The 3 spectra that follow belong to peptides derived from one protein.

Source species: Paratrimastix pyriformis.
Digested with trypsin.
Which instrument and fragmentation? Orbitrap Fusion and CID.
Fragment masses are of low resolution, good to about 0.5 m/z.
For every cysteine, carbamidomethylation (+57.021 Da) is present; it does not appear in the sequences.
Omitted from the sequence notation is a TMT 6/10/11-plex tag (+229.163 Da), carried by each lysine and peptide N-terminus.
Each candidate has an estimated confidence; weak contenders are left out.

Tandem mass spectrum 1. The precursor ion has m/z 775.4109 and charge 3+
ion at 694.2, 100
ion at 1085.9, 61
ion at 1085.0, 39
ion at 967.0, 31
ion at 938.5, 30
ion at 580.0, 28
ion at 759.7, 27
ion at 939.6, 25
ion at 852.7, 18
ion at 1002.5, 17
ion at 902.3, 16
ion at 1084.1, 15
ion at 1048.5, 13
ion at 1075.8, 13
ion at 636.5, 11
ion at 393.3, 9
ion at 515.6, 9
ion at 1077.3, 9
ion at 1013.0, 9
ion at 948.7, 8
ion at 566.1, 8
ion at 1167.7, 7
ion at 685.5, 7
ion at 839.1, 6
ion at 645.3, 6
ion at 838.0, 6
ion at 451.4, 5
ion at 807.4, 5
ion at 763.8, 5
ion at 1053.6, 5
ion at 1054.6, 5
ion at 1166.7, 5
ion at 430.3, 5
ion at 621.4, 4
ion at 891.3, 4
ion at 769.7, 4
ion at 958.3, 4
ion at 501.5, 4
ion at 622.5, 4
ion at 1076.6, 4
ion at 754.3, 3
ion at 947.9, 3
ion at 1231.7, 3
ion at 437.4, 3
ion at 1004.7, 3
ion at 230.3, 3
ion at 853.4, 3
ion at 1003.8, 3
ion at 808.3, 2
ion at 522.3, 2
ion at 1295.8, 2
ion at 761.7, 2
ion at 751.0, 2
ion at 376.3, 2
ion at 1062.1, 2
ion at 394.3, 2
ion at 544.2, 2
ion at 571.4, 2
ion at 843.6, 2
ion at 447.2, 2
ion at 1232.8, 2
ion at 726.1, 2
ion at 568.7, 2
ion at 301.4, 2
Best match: AENKQELDMWVEAFR
Estimated confidence: 0.99
Ions assigned: 694.2: b8^2+, 967.0: b12^2+, 938.5: y7, 580.0: b6^2+, 759.7: b9^2+, 852.7: b10^2+, 902.3: b11^2+, 1075.8: b14^2+, 636.5: b7^2+, 393.3: y3, 515.6: b5^2+, 451.4: b4^2+, 807.4: y6, 1053.6: y8, 1166.7: y9, 430.3: b2, 621.4: y5, 891.3: y12^2+, 947.9: y13^2+, 808.3: y6 isotope, 522.3: y4, 1295.8: y10, 376.3: y3-17, 394.3: y3 isotope, 544.2: b3, 301.4: b1

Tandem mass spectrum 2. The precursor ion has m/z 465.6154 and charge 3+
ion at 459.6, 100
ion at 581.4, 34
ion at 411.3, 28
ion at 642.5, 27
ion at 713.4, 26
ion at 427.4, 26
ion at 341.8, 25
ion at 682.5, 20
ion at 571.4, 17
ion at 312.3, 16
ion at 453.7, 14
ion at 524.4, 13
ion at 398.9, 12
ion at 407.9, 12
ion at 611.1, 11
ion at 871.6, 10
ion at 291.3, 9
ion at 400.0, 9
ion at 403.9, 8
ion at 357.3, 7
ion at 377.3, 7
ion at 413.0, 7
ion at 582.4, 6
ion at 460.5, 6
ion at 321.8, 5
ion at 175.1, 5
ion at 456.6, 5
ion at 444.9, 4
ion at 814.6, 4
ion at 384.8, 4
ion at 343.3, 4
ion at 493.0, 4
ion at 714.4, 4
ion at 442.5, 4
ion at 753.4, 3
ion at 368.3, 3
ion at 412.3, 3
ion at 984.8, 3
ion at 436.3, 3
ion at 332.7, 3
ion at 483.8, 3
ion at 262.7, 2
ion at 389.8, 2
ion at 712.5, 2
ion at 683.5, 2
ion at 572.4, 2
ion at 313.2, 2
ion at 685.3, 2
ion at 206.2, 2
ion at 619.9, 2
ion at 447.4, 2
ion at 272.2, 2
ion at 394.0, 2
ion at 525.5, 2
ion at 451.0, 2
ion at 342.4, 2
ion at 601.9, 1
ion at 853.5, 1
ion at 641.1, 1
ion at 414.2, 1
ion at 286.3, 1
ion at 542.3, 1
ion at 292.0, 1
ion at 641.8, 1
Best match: IVEAATGLVHR
Estimated confidence: 0.99
Ions assigned: 459.6: prec-18^3+, 581.4: y5, 411.3: y3, 642.5: b4, 713.4: b5, 427.4: b7-18^2+, 341.8: y6^2+, 682.5: y6, 571.4: b3, 312.3: y2, 524.4: y4, 398.9: b6-18^2+, 407.9: b6^2+, 611.1: b10^2+, 871.6: b7, 291.3: y5^2+, 403.9: y8-18^2+, 357.3: b5^2+, 377.3: y7^2+, 413.0: y8^2+, 582.4: y5 isotope, 175.1: y1, 814.6: b6, 343.3: b1, 493.0: b8^2+, 714.4: b5 isotope, 442.5: b2, 753.4: y7, 368.3: y7-18^2+, 412.3: y3 isotope, 984.8: b8, 436.3: b7^2+, 683.5: y6 isotope, 572.4: b3 isotope, 525.5: y4 isotope

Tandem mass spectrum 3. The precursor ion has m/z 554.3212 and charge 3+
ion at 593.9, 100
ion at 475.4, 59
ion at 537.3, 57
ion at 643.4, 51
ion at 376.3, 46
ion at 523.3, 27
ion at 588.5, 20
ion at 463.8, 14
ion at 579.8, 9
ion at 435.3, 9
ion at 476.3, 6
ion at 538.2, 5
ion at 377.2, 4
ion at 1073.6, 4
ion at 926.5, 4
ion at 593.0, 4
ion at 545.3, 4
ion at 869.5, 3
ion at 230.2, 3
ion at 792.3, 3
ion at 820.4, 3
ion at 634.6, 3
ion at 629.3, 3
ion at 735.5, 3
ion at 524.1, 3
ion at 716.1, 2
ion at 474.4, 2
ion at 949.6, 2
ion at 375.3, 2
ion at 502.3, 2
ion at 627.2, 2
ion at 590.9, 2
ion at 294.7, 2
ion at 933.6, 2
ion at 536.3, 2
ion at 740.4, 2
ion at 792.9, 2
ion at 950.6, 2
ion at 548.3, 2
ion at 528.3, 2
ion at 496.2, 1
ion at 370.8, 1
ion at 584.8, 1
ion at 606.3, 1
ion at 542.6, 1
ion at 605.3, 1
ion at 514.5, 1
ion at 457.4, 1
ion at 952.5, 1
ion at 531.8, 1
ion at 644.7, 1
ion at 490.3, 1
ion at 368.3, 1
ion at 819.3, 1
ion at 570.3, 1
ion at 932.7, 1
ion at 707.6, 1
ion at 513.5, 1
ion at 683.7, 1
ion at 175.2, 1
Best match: HEMLEGFLVK
Estimated confidence: 0.99
Ions assigned: 593.9: b8^2+, 475.4: y2, 537.3: b7^2+, 643.4: b9^2+, 376.3: y1, 588.5: y3, 463.8: b6^2+, 435.3: b5^2+, 476.3: y2 isotope, 377.2: y1 isotope, 1073.6: b7, 926.5: b6, 869.5: b5, 735.5: y4, 627.2: b3

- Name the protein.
  dynamin GTPase (PAPYR_3413, A0ABQ8UNK2).

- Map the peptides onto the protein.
  IVEAATGLVHR (557-567), HEMLEGFLVK (605-614), AENKQELDMWVEAFR (710-724).

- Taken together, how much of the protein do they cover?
  Of 834 residues, they cover 36 (4%).